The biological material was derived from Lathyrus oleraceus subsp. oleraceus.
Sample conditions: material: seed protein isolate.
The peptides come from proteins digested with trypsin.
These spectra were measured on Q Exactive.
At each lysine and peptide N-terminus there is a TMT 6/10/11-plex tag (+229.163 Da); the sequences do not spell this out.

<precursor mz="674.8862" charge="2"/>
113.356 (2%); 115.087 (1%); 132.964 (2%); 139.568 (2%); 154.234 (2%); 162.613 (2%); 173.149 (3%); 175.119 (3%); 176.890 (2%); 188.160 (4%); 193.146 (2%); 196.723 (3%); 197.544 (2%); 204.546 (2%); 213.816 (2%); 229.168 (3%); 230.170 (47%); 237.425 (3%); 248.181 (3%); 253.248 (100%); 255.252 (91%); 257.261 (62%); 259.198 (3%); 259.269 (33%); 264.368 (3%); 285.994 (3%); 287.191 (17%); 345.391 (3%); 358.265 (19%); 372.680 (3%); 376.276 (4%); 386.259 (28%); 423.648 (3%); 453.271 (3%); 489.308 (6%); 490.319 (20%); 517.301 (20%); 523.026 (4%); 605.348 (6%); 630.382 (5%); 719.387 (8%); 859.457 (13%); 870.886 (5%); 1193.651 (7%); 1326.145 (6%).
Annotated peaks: {"376.276": "y1", "490.319": "y2", "605.348": "y3", "719.387": "y4", "287.191": "b1", "386.259": "b2", "517.301": "b3", "630.382": "b4", "859.457": "b6", "259.198": "a1", "358.265": "a2", "489.308": "a3", "230.170": "whole tag"}
Best hit: GVMLNDNK
ID confidence: uncertain, 50%
Also possible: GVMINDNK (uncertain, 50%)